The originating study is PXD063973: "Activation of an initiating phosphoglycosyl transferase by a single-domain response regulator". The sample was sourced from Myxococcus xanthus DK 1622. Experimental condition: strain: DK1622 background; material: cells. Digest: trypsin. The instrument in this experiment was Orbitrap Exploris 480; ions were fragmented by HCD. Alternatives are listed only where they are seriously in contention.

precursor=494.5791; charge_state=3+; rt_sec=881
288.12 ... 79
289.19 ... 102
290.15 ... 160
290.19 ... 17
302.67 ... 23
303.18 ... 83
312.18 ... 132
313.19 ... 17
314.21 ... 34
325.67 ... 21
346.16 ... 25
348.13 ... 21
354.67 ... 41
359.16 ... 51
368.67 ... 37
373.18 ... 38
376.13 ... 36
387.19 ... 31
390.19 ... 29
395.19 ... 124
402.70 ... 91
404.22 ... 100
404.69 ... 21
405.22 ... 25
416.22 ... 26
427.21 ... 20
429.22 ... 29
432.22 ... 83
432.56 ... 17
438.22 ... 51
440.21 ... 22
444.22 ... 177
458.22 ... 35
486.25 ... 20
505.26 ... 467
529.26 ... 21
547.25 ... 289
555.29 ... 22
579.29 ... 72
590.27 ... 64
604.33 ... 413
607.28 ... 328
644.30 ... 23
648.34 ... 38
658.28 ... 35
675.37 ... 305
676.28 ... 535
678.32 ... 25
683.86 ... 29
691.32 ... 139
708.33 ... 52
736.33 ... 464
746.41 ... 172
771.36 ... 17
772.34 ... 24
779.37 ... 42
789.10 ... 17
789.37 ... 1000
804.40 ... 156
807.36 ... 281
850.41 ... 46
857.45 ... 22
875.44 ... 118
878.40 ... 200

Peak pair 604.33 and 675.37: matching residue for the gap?
Subtraction gives 71.04, which matches the residue mass of alanine (A) (71.04).

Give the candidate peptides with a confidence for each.
#1 TRDAYEAAVTDAAK, confident

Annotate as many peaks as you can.
* 289.19 = y3 +AAK
* 404.22 = y4 +D
* 505.26 = y5 +T
* 604.33 = y6 +V
* 302.67 = y6 2+
* 675.37 = y7 +A
* 746.41 = y8 +A
* 875.44 = y9 +E
* 438.22 = y9 2+
* 373.18 = b3 +TRD
* 444.22 = b4 +A
* 607.28 = b5 +Y
* 736.33 = b6 +E
* 368.67 = b6 2+
* 807.36 = b7 +A
* 878.40 = b8 +A
* 387.19 = y4-NH3
* 429.22 = y9-H2O 2+
* 416.22 = a4
* 579.29 = a5
* 708.33 = a6
* 779.37 = a7
* 850.41 = a8
* 288.12 = internal TDA
* 359.16 = internal TDAA

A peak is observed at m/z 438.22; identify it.
m/z: 438.22 | Ion: y9 2+ | Description: the last 9 residues (EAAVTDAAK), charge 2+

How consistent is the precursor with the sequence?
The m/z should be 494.5792 in theory, so the error is -0.2 ppm.

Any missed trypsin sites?
No cut occurred after R2, so the count is 1.

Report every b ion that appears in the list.
b3, b4, b5, b6, b7 and b8.